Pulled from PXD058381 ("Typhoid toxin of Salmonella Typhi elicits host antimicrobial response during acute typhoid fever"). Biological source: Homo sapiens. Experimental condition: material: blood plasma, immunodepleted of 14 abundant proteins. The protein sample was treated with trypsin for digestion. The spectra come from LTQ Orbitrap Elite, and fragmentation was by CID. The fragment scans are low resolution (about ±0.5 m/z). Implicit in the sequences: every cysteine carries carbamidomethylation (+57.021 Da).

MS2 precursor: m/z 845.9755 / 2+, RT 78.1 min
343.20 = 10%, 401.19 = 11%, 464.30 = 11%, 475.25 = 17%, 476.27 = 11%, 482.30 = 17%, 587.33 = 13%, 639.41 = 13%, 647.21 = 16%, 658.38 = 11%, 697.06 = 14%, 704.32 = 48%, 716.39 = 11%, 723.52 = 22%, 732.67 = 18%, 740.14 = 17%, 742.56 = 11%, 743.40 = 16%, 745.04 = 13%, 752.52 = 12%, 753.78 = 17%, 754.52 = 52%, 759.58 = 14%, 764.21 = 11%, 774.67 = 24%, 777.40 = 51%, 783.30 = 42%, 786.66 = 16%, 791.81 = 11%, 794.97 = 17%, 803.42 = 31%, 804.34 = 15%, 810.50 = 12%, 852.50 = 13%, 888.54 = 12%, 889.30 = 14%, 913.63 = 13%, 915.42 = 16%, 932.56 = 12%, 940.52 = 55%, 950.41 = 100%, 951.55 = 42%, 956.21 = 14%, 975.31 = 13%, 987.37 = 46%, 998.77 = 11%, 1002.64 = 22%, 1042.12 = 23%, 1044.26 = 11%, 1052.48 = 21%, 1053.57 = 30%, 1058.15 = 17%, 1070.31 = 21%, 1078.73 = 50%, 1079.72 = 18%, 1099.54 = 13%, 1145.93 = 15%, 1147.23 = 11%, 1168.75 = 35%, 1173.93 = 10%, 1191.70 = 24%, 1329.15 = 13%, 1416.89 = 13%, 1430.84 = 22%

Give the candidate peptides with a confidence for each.
#1 ALVDTLKFVTQAEGAK, very strong

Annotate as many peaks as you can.
475.25: y5, 482.30: b5-H2O, 704.32: y7, 723.52: b7-H2O, 803.42: y8, 804.34: y8 isotope, 810.50: y15++, 888.54: b8, 932.56: y9-H2O, 950.41: y9, 951.55: y9 isotope, 987.37: b9, 1078.73: y10, 1079.72: y10 isotope, 1191.70: y11, 1416.89: b13

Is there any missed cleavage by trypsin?
Uncut after K7; total 1.

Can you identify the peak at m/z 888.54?
The peak at m/z 888.54 is b8: the first 8 residues (ALVDTLKF), charge 1+.

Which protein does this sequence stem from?
Apolipoprotein B-100 (APOB, P04114), residues 1028 to 1043.